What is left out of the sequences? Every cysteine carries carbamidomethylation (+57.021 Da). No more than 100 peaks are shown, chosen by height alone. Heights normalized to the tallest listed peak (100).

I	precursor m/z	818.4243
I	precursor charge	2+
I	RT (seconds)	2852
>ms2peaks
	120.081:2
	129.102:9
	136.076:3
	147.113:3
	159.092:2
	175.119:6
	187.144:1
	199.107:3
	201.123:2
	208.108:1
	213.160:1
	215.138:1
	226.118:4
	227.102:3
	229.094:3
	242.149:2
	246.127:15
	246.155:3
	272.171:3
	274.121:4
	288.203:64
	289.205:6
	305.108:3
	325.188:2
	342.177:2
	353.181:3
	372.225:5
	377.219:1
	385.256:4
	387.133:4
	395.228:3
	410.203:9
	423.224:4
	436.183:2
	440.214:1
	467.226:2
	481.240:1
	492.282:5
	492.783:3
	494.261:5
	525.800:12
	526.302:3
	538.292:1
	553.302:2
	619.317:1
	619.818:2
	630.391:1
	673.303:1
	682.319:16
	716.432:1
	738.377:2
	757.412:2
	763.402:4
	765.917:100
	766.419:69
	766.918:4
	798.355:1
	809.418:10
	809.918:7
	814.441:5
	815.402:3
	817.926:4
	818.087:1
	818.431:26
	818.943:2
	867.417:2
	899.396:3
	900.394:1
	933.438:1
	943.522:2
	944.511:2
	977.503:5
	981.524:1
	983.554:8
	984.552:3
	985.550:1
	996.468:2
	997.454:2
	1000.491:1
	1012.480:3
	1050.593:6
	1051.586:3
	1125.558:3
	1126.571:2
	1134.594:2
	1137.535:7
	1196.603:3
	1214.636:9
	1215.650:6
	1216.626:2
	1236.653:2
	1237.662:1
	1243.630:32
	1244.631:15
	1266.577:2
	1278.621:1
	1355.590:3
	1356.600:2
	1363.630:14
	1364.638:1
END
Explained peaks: 147.11 [y1], 436.18 [y3], 798.36 [y6], 899.40 [y7], 1012.48 [y8], 1125.56 [y9], 1196.60 [y10], 226.12 [b2], 129.10 [y1-H2O], 208.11 [b2-H2O], 423.22 [b4-NH3], 494.26 [b5-NH3], 809.42 [p-H2O++], 818.43 [p++], 136.08 [imm Y], 809.92 [p-H2O++ isotope], 900.39 [y7 isotope], 1126.57 [y9 isotope]
Peptide: QPTIAIITAQYCEK
Confidence in the match: highly likely, 90%
Chemical formula: C72H118N18O23S | Theoretical neutral mass: 1634.8338 Da | Precursor mass error: +0.2 ppm | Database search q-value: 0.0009 | Protein's organism: Psylliodes chrysocephalus | Stretches of unproven order: Q1-P2, T3-I4, A9-Y11, C12-E13

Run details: The sample derives from Psylliodes chrysocephalus. Enzyme: trypsin. Fragmentation by HCD; spectra measured on Q Exactive.